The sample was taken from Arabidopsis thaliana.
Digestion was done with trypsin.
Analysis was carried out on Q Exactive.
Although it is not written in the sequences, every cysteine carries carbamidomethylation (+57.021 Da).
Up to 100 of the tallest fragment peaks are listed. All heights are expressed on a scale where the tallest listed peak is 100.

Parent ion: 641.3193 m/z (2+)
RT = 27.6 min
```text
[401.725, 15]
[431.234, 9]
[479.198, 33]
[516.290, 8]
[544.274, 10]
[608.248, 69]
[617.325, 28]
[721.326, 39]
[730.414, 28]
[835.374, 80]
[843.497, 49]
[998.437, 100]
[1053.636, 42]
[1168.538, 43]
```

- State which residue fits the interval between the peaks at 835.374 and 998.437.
  The residue mass of tyrosine (Y) is 163.063, which matches the gap of 163.063.

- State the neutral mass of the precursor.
  The calculation (m/z − 1.00728) × 2 returns 1280.624 Da.

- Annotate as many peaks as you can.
  479.20 (y4) | 544.27 (b5-NH3) | 608.25 (y5) | 721.33 (y6) | 835.37 (y7) | 998.44 (y8) | 1168.54 (y10)

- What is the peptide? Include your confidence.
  {"IGIYNIEGCSR": 0.99}

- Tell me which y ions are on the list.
  y4, y5, y6, y7, y8 and y10.